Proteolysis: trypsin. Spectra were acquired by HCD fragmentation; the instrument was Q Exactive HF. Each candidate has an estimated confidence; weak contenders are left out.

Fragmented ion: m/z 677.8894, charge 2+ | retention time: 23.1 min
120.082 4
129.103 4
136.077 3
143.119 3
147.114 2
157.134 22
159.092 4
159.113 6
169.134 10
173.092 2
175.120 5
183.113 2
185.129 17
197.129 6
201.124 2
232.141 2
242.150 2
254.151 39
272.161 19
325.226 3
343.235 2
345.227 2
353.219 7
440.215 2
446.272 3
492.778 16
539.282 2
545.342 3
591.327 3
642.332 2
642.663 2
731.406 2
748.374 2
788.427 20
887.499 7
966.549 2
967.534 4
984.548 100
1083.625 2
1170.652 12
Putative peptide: AISVPVGE[+57.0215]VTLGR
Conf.: strong
Other contenders: none in contention
Modified residues: carbamidomethylation on E8
Chemical formula: C59H103N17O19
Monoisotopic mass: 1353.7616 Da
Explained intensity: 87%
Backbone bonds with an ion: 11 of 12
Measured neutral mass: 1353.764 Da
Stretches of unproven order: A1-I2
Assigned peaks:
120.082 4 ?
129.103 4 ?
136.077 3 ?
143.119 3 ?
147.114 2 ?
157.134 22 a2
159.092 4 ?
159.113 6 ?
169.134 10 int VP-CO
173.092 2 ?
175.120 5 y1
183.113 2 int IS-H2O
185.129 17 b2
197.129 6 int VP
201.124 2 int IS
232.141 2 y2
242.150 2 ?
254.151 39 b3-H2O
272.161 19 b3
325.226 3 ?
343.235 2 ?
345.227 2 y3
353.219 7 b4-H2O
440.215 2 int PVGE[+57.0215]
446.272 3 y4
492.778 16 y9²⁺
539.282 2 int PVGE[+57.0215]V
545.342 3 y5
591.327 3 ?
642.332 2 ?
642.663 2 ?
731.406 2 y6
748.374 2 ?
788.427 20 y7
887.499 7 y8
966.549 2 y9-H2O
967.534 4 ?
984.548 100 y9
1083.625 2 y10
1170.652 12 y11